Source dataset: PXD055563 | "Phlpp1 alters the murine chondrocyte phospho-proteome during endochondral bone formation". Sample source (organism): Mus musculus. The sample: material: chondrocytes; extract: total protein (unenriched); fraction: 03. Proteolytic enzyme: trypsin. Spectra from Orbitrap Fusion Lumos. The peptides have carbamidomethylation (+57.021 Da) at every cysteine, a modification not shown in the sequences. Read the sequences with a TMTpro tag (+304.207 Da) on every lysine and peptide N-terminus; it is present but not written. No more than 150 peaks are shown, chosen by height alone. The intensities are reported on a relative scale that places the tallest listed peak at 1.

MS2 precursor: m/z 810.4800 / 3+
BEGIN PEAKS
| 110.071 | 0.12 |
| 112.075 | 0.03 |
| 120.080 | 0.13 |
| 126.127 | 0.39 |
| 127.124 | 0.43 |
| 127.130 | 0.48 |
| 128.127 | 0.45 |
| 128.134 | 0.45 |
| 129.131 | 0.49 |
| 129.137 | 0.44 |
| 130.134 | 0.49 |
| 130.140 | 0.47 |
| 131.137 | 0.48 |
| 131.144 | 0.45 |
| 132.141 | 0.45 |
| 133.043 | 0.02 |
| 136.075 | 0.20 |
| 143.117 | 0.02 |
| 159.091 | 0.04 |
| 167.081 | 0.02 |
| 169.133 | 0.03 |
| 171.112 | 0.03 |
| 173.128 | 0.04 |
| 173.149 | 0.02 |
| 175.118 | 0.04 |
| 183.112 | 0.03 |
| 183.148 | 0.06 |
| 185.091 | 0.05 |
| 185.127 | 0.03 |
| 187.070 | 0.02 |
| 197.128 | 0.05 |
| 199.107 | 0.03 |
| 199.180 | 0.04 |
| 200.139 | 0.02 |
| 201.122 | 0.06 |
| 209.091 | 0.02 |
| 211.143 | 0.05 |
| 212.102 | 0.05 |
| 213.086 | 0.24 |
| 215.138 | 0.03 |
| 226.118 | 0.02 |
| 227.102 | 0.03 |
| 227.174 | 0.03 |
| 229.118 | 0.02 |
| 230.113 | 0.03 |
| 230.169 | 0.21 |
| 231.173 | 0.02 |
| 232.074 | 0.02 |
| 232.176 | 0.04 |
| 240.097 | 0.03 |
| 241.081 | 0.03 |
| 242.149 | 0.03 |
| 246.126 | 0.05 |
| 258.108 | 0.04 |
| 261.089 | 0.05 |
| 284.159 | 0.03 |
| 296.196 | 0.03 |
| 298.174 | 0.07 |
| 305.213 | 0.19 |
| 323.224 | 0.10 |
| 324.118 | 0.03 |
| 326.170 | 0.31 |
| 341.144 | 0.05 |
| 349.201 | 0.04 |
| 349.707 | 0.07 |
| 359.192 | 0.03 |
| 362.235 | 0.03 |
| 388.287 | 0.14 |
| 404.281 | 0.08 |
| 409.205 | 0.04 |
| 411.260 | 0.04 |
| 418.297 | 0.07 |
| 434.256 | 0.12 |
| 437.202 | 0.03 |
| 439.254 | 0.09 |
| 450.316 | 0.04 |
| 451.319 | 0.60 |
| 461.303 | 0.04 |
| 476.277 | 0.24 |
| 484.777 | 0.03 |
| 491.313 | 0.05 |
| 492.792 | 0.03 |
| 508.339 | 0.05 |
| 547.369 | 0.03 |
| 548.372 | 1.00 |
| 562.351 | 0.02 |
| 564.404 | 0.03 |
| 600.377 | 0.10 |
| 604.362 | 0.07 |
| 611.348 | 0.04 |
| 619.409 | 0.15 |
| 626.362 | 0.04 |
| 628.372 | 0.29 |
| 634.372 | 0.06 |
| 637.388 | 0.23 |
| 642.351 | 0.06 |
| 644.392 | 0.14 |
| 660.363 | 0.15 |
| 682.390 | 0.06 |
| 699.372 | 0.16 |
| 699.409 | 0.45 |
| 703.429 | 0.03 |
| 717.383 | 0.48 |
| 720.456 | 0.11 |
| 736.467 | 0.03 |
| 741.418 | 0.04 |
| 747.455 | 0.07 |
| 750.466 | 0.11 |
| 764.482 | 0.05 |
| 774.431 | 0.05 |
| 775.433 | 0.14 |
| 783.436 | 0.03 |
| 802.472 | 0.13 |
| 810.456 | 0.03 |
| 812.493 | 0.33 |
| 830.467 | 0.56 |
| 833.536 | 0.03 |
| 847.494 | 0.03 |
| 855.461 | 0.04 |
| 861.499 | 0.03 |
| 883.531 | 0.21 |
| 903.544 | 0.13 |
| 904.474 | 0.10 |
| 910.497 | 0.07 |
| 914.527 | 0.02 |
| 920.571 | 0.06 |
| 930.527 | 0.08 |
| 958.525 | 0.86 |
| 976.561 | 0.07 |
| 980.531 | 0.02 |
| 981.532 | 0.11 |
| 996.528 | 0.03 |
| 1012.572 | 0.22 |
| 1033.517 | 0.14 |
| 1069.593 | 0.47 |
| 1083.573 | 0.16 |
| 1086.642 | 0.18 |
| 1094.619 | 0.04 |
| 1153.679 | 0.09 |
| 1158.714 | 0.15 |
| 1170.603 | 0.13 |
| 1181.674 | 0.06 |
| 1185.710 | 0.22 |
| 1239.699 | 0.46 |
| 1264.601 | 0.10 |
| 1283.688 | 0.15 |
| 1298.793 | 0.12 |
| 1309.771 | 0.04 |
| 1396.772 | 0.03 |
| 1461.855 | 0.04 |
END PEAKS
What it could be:
* GNPSGIQPDLLISLTAPK [almost certain, 99%]
Mass error: -0.2 ppm
Matched intensity: 56%
Cleavages seen: 15 of 17
Protein: NAD(P)H-hydrate epimerase (Naxe, Q8K4Z3)
Organism: Mus musculus
Assignments:
ion	m/z
reporter ion	126.127
reporter ion	127.124
reporter ion	127.130
reporter ion	128.127
reporter ion	128.134
reporter ion	129.131
reporter ion	129.137
reporter ion	130.134
reporter ion	130.140
reporter ion	131.137
reporter ion	131.144
reporter ion	132.141
cleaved tag	305.213
int PDL	326.170
int QPD	341.144
b1	362.235
int PDLL	439.254
y1	451.319
b2	476.277
y2	548.372
y3	619.409
b4-H2O	642.351
b4	660.363
b5-H2O	699.372
y4-NH3	703.429
b5	717.383
y4	720.456
a6	802.472
b6	830.467
y5	833.536
y6-NH3	903.544
y6	920.571
a7	930.527
b7	958.525
b9	1170.603
b10	1283.688
b11	1396.772
Another precursor seems to contribute: VSHALAEGLGVIACIGEK (3+, m/z 811.47): b2 491.313, b3 628.372, b4 699.409, y4 750.466, b5 812.493, b6 883.531, y5 910.497, y6 981.532, b7 1012.572, b8 1069.593, y7 1094.619, b10 1239.699